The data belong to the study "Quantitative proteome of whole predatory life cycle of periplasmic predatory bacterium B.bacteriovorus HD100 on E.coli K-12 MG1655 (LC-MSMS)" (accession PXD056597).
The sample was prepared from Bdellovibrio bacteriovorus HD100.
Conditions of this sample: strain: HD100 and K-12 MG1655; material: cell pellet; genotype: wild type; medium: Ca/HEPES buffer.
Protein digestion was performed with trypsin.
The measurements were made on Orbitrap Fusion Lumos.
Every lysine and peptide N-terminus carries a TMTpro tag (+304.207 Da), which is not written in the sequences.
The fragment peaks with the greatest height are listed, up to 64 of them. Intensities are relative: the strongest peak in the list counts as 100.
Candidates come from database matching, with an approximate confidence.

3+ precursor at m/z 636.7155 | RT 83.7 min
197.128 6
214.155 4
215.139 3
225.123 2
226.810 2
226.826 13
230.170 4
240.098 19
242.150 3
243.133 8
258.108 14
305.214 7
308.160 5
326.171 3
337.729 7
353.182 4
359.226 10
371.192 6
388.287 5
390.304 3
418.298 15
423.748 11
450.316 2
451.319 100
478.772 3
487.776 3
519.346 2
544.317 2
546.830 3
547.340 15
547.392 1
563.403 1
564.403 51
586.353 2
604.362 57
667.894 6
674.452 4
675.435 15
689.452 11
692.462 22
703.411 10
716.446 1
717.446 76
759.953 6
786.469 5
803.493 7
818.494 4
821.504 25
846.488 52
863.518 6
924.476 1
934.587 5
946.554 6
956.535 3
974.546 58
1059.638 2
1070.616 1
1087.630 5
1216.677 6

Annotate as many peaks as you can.
451.319: y1, 564.403: y2, 692.462: y3, 821.504: y4, 934.587: y5, 418.298: b1, 547.340: b2, 604.362: b3, 717.446: b4, 846.488: b5, 974.546: b6, 1087.630: b7, 1216.677: b8, 674.452: y3-H2O, 675.435: y3-NH3, 803.493: y4-H2O, 586.353: b3-H2O, 956.535: b6-H2O, 390.304: a1, 519.346: a2, 689.452: a4, 818.494: a5, 946.554: a6, 1059.638: a7, 214.155: internal QI-CO, 215.139: internal LE-CO, 225.123: internal LE-H2O, 240.098: internal EQ-H2O, 242.150: internal QI, 243.133: internal LE, 258.108: internal EQ, 353.182: internal LEQ-H2O, 371.192: internal LEQ, 305.214: whole tag

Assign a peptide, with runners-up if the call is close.
LEGLEQIEQLK
P(correct): 99%
Other contenders: -